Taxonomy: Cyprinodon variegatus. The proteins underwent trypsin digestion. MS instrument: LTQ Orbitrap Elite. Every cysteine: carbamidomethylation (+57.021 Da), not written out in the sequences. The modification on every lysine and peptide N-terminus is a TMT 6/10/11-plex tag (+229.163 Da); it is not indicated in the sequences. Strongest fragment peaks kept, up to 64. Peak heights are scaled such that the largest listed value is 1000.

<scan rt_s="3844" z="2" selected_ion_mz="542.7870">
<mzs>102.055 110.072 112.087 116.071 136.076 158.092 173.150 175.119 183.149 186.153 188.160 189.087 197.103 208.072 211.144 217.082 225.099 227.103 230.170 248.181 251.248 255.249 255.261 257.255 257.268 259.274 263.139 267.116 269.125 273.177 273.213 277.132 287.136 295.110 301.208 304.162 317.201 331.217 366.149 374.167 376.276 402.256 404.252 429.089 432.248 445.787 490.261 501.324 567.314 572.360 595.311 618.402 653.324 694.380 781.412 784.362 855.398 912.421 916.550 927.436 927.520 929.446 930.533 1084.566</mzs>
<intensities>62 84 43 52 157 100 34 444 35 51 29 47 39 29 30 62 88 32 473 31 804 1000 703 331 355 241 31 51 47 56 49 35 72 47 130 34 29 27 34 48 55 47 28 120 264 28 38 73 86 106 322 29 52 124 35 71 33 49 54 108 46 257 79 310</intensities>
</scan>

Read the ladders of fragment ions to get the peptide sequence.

Precursor: m/z 542.7870; charge: 2+; neutral mass: 1083.559 Da.

y ladder, starting at 19.018 for water plus a proton, read from the C-terminus:
y1 175.119: +156.101 = R
y2 304.162: +129.043 = E
y? 490.261: +186.099 = a mass that would fit W, or S + V
y? 653.324: +163.063 = Y
y? 784.362: +131.038 = M
Gap between the last y ion and the whole peptide (MH+): 300.20 = A with the terminal +229.16

b series, read from the N-terminus, beginning at a proton (1.007):
b1 301.208: +300.201 = A with the terminal +229.16
b2 432.248: +131.040 = M
b3 595.311: +163.063 = Y
b4 694.380: +99.069 = V
b5 781.412: +87.032 = S
(MH+ - H2O) less the final b ion: 285.14 = a mass that would fit E + R, or V + W

The match is AMYVSER (calculated mass 1083.559 Da).

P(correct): 0.99
Fragment annotation: 102.06 imm E; 112.09 imm R-17; 136.08 imm Y; 158.09 y1-17; 175.12 y1; 230.17 tag ion; 273.21 a1; 287.14 y2-17; 301.21 b1; 304.16 y2; 374.17 y3-17; 404.25 a2; 432.25 b2; 490.26 y4; 567.31 a3; 595.31 b3; 653.32 y5; 694.38 b4; 781.41 b5; 784.36 y6; 1084.57 p